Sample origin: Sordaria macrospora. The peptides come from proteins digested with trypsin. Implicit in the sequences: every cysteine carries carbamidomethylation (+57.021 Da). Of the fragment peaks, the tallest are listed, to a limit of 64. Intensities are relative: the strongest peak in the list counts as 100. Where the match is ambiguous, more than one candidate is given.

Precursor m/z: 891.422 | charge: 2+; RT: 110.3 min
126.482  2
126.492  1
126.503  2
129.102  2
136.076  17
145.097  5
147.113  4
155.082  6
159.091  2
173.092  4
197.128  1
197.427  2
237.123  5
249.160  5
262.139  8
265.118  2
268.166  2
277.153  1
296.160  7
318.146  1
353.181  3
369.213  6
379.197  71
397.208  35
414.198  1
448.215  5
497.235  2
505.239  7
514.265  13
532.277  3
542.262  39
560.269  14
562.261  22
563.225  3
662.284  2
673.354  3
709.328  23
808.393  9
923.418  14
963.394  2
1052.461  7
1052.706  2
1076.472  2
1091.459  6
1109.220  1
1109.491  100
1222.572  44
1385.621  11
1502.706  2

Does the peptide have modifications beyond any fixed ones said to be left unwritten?
Yes, report cyclisation to pyroglutamate on the N-terminus.

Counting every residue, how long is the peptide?
A total of 16 residues.

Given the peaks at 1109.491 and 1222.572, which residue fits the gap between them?
The two peaks differ by 113.081; this matches leucine or isoleucine (L/I), residue mass 113.084.

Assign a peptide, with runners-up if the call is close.
(-17.03)-QLATYIGEDVFGGWDK (0.99)

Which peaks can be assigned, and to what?
y1-H2O 129.10, immonium Y 136.08, AT-CO internal 145.10, y1 147.11, AT-H2O internal 155.08, immonium W 159.09, AT internal 173.09, a2 197.13, TY-CO internal 237.12, YI-CO internal 249.16, y2 262.14, TY internal 265.12, a3 268.17, YI internal 277.15, b3 296.16, a4 369.21, b4-H2O 379.20, b4 397.21, y3 448.22, y4 505.24, a5 532.28, b5-H2O 542.26, b5 560.27, y5 562.26, b6 673.35, y6 709.33, y7 808.39, y8 923.42, y9 1052.46, y10 1109.49, y11 1222.57, y12 1385.62, b14-H2O 1502.71

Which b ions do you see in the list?
b3, b4, b5 and b6.

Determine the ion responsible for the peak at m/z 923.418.
The signal at m/z 923.418 is annotated y8: the last 8 residues (DVFGGWDK), charge 1+.